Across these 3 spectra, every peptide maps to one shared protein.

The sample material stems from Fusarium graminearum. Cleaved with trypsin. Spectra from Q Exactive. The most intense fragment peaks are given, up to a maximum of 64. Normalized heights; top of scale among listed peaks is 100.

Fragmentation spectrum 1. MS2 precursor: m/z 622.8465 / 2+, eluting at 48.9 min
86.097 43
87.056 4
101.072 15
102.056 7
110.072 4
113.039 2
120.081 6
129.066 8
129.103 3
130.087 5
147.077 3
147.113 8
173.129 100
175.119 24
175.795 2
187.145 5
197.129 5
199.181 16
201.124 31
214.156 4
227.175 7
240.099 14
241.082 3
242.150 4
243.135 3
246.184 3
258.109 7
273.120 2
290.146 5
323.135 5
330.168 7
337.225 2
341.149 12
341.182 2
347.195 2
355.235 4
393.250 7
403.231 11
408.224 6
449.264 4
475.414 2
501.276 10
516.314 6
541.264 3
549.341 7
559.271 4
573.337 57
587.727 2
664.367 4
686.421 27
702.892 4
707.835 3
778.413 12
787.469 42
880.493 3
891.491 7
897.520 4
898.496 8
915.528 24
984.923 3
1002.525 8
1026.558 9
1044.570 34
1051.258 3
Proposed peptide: SIEQTIGLLDR, probability 99%
Identified fragments:
86.097 43 imm. L/I
87.056 4 n/a
101.072 15 imm. Q
102.056 7 imm. E
110.072 4 n/a
113.039 2 n/a
120.081 6 n/a
129.066 8 n/a
129.103 3 n/a
130.087 5 n/a
147.077 3 n/a
147.113 8 n/a
173.129 100 a(2)
175.119 24 y(1)
175.795 2 n/a
187.145 5 n/a
197.129 5 n/a
199.181 16 internal LL-CO
201.124 31 b(2)
214.156 4 n/a
227.175 7 internal LL
240.099 14 internal EQ-H2O
241.082 3 n/a
242.150 4 n/a
243.135 3 internal IE
246.184 3 n/a
258.109 7 internal EQ
273.120 2 y(2)-NH3
290.146 5 y(2)
323.135 5 n/a
330.168 7 b(3)
337.225 2 n/a
341.149 12 n/a
341.182 2 n/a
347.195 2 n/a
355.235 4 n/a
393.250 7 n/a
403.231 11 y(3)
408.224 6 n/a
449.264 4 y(8)-H2O 2+
475.414 2 n/a
501.276 10 n/a
516.314 6 y(4)
541.264 3 b(5)-H2O
549.341 7 n/a
559.271 4 b(5)
573.337 57 y(5)
587.727 2 n/a
664.367 4 n/a
686.421 27 y(6)
702.892 4 n/a
707.835 3 n/a
778.413 12 n/a
787.469 42 y(7)
880.493 3 n/a
891.491 7 n/a
897.520 4 y(8)-H2O
898.496 8 y(8)-NH3
915.528 24 y(8)
984.923 3 n/a
1002.525 8 n/a
1026.558 9 y(9)-H2O
1044.570 34 y(9)
1051.258 3 n/a

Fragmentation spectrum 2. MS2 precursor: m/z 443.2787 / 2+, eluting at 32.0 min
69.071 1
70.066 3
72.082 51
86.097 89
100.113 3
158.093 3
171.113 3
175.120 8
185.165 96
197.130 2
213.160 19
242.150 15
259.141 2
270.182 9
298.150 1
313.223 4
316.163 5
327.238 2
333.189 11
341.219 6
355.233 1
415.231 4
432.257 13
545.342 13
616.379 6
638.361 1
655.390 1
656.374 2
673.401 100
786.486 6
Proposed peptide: VIGALVGTR, probability 99%
Identified fragments:
69.071 1 n/a
70.066 3 n/a
72.082 51 imm. V
86.097 89 imm. L/I
100.113 3 n/a
158.093 3 y(1)-NH3
171.113 3 internal IG
175.120 8 y(1)
185.165 96 a(2)
197.130 2 n/a
213.160 19 b(2)
242.150 15 internal IGA
259.141 2 y(2)-NH3
270.182 9 b(3)
298.150 1 n/a
313.223 4 a(4)
316.163 5 y(3)-NH3
327.238 2 n/a
333.189 11 y(3)
341.219 6 b(4)
355.233 1 internal IGAL
415.231 4 y(4)-NH3
432.257 13 y(4)
545.342 13 y(5)
616.379 6 y(6)
638.361 1 n/a
655.390 1 y(7)-H2O
656.374 2 y(7)-NH3
673.401 100 y(7)
786.486 6 y(8)

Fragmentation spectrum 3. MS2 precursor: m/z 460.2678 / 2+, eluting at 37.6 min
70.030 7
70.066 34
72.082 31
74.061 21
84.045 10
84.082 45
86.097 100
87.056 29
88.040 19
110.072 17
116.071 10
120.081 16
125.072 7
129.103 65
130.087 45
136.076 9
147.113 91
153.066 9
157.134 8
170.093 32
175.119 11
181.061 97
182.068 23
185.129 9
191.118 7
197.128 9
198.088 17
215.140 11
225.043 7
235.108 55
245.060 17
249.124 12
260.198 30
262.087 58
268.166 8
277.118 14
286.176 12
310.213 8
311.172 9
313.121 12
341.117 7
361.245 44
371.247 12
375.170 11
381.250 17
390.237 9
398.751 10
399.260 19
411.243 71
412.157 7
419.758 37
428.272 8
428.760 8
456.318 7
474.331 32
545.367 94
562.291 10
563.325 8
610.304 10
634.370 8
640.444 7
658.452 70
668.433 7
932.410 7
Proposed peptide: NM(+15.99)LALTLK, probability 99%
Identified fragments:
70.030 7 n/a
70.066 34 n/a
72.082 31 n/a
74.061 21 imm. T
84.045 10 n/a
84.082 45 imm. K-NH3
86.097 100 imm. L/I
87.056 29 a(1)
88.040 19 n/a
110.072 17 n/a
116.071 10 n/a
120.081 16 n/a
125.072 7 n/a
129.103 65 y(1)-H2O
130.087 45 y(1)-NH3
136.076 9 n/a
147.113 91 y(1)
153.066 9 n/a
157.134 8 internal LA-CO
170.093 32 n/a
175.119 11 n/a
181.061 97 n/a
182.068 23 n/a
185.129 9 internal LA
191.118 7 n/a
197.128 9 internal LT-H2O
198.088 17 b(2)-CH4SO
215.140 11 internal LT
225.043 7 n/a
235.108 55 n/a
245.060 17 b(2)-NH3
249.124 12 n/a
260.198 30 y(2)
262.087 58 b(2)
268.166 8 internal ALT-H2O
277.118 14 n/a
286.176 12 internal ALT
310.213 8 n/a
311.172 9 b(3)-CH4SO
313.121 12 n/a
341.117 7 n/a
361.245 44 y(3)
371.247 12 n/a
375.170 11 b(3)
381.250 17 n/a
390.237 9 n/a
398.751 10 n/a
399.260 19 internal LALT
411.243 71 n/a
412.157 7 n/a
419.758 37 n/a
428.272 8 p-CH4SO 2+
428.760 8 n/a
456.318 7 y(4)-H2O
474.331 32 y(4)
545.367 94 y(5)
562.291 10 n/a
563.325 8 n/a
610.304 10 n/a
634.370 8 n/a
640.444 7 y(6)-H2O
658.452 70 y(6)
668.433 7 n/a
932.410 7 n/a

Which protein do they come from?
Eukaryotic translation initiation factor 3 subunit F (FUG_LOCUS35227, A0A2H3FKM3, Gibberella zeae).

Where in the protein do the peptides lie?
VIGALVGTR (59-67), NMLALTLK (100-107), SIEQTIGLLDR (226-236).

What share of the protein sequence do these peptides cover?
8% (28 of 361 residues).